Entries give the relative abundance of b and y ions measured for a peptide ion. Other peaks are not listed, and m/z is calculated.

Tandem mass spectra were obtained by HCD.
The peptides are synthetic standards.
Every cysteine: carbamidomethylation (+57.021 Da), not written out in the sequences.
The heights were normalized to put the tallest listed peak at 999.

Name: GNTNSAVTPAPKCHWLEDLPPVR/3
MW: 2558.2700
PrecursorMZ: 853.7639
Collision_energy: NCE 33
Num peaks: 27
172.072 203 b2
175.119 239 y1
273.119 201 b3
371.240 53 y3
468.293 611 y4
474.194 45 b5
581.377 999 y5
631.338 59 y10 2+
696.404 139 y6
711.353 83 y11 2+
745.348 37 b8
775.401 68 y12 2+
823.927 850 y13 2+
825.446 309 y7
859.446 162 y14 2+
907.972 781 y15 2+
938.531 329 y8
958.496 553 y16 2+
1008.030 244 y17 2+
1043.549 154 y18 2+
1087.065 144 y19 2+
1124.610 263 y9
1144.086 57 y20 2+
1261.669 188 y10
1421.699 142 y11
1646.847 84 y13
1814.937 52 y15

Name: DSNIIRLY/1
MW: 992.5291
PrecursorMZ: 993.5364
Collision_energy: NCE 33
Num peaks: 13
182.081 10 y1
203.066 29 b2
295.165 44 y2
317.109 393 b3
430.193 487 b4
451.266 87 y3
543.277 95 b5
564.350 61 y4
677.434 39 y5
699.378 365 b6
791.477 28 y6
812.462 121 b7
878.509 999 y7

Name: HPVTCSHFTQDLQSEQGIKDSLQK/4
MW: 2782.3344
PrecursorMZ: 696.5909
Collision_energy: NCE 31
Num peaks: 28
147.113 476 y1
235.119 443 b2
275.171 203 y2
410.182 504 b7 2+
475.287 214 y4
483.716 247 b8 2+
508.790 204 y9 2+
534.240 167 b9 2+
590.314 245 y5
598.269 319 b10 2+
616.828 218 y11 2+
655.783 527 b11 2+
682.298 166 b6
712.325 462 b12 2+
718.409 263 y6
737.399 380 y13 2+
770.359 172 b20 3+
776.354 173 b13 2+
817.392 356 y21 3+
819.870 187 b14 2+
850.415 320 y22 3+
882.766 999 y23 3+
888.515 213 y8
909.466 502 y16 2+
983.000 214 y17 2+
1016.573 220 y9
1051.529 205 y18 2+
1232.648 202 y11

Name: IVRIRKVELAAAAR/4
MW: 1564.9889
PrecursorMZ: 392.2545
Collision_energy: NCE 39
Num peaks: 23
159.100 10 y3 2+
175.119 794 y1
194.619 16 y4 2+
213.160 45 b2
230.137 18 y5 2+
246.156 375 y2
317.193 804 y3
319.727 61 b5 2+
332.222 17 b8 3+
369.261 183 b3
383.774 127 b6 2+
388.230 999 y4
417.275 7 b11 3+
433.308 66 b7 2+
459.267 284 y5
482.345 18 b4
497.830 616 b8 2+
554.372 112 b9 2+
572.352 20 y6
589.890 90 b10 2+
625.409 17 b11 2+
638.446 60 b5
994.652 7 b8